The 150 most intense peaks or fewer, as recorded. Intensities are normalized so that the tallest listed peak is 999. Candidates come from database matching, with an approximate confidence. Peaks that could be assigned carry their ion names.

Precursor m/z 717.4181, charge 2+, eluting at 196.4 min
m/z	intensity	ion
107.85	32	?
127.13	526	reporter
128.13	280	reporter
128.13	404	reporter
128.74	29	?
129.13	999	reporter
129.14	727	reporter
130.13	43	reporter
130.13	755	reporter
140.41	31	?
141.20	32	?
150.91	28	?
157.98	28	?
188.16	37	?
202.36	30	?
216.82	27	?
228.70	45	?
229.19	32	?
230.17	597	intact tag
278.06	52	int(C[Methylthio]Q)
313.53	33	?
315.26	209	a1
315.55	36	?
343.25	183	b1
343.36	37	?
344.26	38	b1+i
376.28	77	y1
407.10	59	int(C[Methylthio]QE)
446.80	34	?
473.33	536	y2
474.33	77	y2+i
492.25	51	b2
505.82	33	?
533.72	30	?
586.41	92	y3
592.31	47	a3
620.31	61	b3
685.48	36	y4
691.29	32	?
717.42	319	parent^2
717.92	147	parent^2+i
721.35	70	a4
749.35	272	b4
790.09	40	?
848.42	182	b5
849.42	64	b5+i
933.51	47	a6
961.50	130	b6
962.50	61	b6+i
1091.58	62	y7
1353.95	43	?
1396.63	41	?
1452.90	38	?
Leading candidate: [TMT6plex]-IC[Methylthio]QEVLPK[TMT6plex] - very strong
Mods: a TMT 6/10/11-plex tag on the N-terminus, methylthio (MMTS) blocking on C2 and a TMT 6/10/11-plex tag on K8; Chemical formula: C58[13C]8H114N12[15N]2O16S2; Precursor mass error: +2.0 ppm; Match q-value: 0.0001; Protein: Nipsnap homolog 2 (NIPSNAP2, G1SG31); Residues: 82-89; Protein's organism: Oryctolagus cuniculus; Residues whose order the peaks leave open: none

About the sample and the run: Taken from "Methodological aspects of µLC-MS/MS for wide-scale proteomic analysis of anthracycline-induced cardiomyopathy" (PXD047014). Sample from Oryctolagus cuniculus. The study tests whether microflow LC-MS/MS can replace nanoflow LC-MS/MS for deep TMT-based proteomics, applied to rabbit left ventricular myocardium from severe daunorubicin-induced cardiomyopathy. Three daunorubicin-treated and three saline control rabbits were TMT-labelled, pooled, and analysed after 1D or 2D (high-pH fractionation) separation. The sample: strain: New Zealand White; material: left ventricular myocardium; tmt channels: daunorubicin-treated and saline control, 3 animals each. Protease for the digest: trypsin. The instrument was Q Exactive, and the fragmentation method was HCD.